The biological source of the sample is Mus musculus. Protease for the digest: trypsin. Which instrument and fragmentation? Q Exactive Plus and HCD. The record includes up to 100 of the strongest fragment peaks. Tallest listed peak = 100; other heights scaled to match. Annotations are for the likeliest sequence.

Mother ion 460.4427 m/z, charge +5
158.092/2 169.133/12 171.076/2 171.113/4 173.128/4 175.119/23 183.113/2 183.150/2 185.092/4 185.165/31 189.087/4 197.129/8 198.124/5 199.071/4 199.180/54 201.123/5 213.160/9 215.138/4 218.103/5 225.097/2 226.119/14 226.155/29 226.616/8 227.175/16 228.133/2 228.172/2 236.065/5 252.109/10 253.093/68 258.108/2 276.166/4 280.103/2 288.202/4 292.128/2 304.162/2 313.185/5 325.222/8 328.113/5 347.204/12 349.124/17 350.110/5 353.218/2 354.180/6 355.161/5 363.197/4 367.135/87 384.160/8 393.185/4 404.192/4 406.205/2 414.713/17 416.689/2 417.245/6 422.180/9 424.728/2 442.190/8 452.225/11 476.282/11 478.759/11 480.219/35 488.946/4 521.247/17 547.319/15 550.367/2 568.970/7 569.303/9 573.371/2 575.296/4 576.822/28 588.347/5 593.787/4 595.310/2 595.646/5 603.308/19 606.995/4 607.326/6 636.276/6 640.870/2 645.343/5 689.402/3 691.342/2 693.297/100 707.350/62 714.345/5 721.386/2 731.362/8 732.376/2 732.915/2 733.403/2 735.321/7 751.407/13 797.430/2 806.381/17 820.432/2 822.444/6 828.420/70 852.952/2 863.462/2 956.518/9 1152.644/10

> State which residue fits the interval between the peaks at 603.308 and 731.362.
The step is 128.054; glutamine (Q) has residue mass 128.059 and matches it.

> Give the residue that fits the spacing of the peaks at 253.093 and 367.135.
Difference 114.042, in line with asparagine (N) (residue mass 114.043).

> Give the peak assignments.
y1 = 175.119; y2 = 304.162; y3 = 417.245; y5 = 603.308; y6 = 731.362; y7 = 828.420; y7(2+) = 414.713; y8 = 956.518; y8(2+) = 478.759; y10 = 1152.644; y10(2+) = 576.822; y11(2+) = 640.870; y12(2+) = 689.402; y13(2+) = 732.915; y13(3+) = 488.946; y14(2+) = 797.430; y16(3+) = 606.995; b2 = 253.093; b3 = 367.135; b4 = 480.219; y1-17 = 158.092; y6-17 = 714.345; y7-17(2+) = 406.205; y15-17(2+) = 852.952; b3-18 = 349.124; b3-17 = 350.110; a2 = 225.097; a4 = 452.225; internal-SPK = 313.185; internal-KPV = 325.222; internal-PQE = 355.161; internal-PQES = 442.190; internal-PKPVK = 550.367; y16(3+) 13C = 607.326

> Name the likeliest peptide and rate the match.
DHNIPQESPKPVKPQGELER
Chance of being right: 0.99

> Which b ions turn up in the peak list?
b2, b3 and b4.